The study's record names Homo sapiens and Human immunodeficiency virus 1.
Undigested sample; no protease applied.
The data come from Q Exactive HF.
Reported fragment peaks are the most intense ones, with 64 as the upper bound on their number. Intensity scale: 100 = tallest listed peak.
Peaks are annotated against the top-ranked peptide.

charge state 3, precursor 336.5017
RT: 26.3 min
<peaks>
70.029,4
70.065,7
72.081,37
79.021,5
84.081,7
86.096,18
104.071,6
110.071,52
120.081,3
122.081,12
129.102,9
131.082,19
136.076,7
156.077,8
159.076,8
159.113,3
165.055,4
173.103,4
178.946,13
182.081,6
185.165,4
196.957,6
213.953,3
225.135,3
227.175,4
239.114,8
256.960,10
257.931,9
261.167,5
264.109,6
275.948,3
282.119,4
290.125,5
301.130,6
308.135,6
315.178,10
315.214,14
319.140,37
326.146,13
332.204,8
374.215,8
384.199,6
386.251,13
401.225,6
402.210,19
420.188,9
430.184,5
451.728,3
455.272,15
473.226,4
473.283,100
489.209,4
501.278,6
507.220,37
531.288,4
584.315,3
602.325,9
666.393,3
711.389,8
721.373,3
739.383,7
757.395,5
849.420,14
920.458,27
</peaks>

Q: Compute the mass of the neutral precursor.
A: Neutral mass: 1006.483 Da; formula: (m/z − 1.00728) × 3.

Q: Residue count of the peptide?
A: It has 9 residues.

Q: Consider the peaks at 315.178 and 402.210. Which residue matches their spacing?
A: Observed difference: 87.032. Matching residue: serine (S). Residue mass: 87.032.

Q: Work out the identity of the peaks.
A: 72.081 imm V | 110.071 imm H | 131.082 a2 | 136.076 imm Y | 159.076 b2 | 182.081 y1 | 239.114 int(TH) | 301.130 y2-H2O | 308.135 int(STH-H2O) | 315.178 b3 | 319.140 y2 | 326.146 int(STH) | 374.215 a4 | 384.199 b4-H2O | 402.210 b4 | 420.188 y3 | 451.728 y8-H2O++ | 473.283 a5 | 489.209 y4-H2O | 501.278 b5 | 507.220 y4 | 849.420 y7 | 920.458 y8

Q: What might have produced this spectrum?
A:
* SARSVSTHY (high)